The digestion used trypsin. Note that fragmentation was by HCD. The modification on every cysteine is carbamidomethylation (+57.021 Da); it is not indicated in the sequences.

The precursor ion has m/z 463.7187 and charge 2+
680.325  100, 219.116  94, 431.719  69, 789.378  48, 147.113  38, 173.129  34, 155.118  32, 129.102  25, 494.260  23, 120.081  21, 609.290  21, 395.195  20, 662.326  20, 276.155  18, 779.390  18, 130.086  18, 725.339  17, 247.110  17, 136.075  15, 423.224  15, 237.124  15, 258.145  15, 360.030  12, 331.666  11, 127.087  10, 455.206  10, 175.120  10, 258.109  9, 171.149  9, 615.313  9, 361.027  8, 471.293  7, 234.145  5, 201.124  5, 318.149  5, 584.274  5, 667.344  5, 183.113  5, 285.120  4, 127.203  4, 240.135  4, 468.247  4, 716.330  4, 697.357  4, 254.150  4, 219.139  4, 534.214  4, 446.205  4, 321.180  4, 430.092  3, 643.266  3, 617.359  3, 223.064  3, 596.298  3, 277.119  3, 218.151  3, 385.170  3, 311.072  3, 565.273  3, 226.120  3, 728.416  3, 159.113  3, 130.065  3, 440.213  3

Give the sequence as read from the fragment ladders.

Charge 2+ and m/z 463.7187 put the neutral mass of the precursor at 925.423 Da.

In the y series, reading runs from the C-terminus and begins at water plus a proton (19.018):
y1 147.113: +128.095 = K
y2 276.155: +129.042 = E
y3 423.224: +147.069 = F
y4 494.260: +71.036 = A
y5 609.290: +115.030 = D
y6 680.325: +71.035 = A
y7 779.390: +99.065 = V
Subtract the last y ion from the whole peptide (MH+): 147.04 = M(+15.99)

b fragments, read from the N-terminus, starting with one proton (1.007):
b2 247.110: +246.103 = a gap consistent with M(+15.99) + V
b3 318.149: +71.039 = A

This spectrum was matched to M[+15.9949]VADAFEK, which has a computed mass of 925.422 Da.

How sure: very strong, 99%
Identified fragments: 120.081 imm(F) | 129.102 y1-H2O | 130.086 y1-NH3 | 147.113 y1 | 183.113 b2-CH4SO | 219.116 a2 | 247.110 b2 | 254.150 b3-CH4SO | 258.109 ADA internal | 258.145 y2-H2O | 276.155 y2 | 277.119 FE internal | 318.149 b3 | 423.224 y3 | 431.719 prec-CH4SO(2+) | 440.213 b5-CH4SO | 455.206 prec-NH3(2+) | 494.260 y4 | 609.290 y5 | 680.325 y6 | 779.390 y7